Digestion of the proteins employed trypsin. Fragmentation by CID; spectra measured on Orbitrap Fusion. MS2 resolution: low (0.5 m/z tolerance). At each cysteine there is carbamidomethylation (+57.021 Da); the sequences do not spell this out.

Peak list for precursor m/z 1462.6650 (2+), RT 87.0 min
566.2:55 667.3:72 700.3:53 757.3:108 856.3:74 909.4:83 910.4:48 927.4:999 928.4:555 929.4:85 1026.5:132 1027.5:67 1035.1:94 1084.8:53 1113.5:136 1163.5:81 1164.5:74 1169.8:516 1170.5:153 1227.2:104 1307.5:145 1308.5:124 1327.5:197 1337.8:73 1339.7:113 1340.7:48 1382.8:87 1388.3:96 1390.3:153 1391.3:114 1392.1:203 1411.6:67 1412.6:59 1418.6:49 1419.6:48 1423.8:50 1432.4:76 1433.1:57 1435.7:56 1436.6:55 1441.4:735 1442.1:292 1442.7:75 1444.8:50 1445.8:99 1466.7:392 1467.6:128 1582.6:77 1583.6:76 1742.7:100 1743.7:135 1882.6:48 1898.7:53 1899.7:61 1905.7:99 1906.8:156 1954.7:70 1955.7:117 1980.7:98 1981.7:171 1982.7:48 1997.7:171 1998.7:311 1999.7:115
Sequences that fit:
* (carb)-VEAEDLGVYYCFQGSHVPYTFGGGTK (prob. 80%)
* something unlisted (prob. 20%)
Observed mass: 2923.315 Da
Fragment annotation:
mz,ion
566.2,y(6)
667.3,y(7)
700.3,b(6)
757.3,b(7)
856.3,b(8)
909.4,y(9)-18
927.4,y(9)
928.4,y(9)+i
1026.5,y(10)
1027.5,y(10)+i
1035.1,y(18)^2
1163.5,y(11)
1169.8,y(21)^2
1227.2,y(22)^2
1307.5,y(13)
1308.5,y(13)+i
1327.5,y(24)^2
1418.6,y(14)-17
1419.6,y(14)-17+i
1435.7,y(14)
1436.6,y(14)+i
1582.6,y(15)
1583.6,y(15)+i
1742.7,y(16)
1743.7,b(15)-18
1898.7,b(16)
1899.7,b(16)+i
1905.7,y(17)
1980.7,b(17)-17
1997.7,b(17)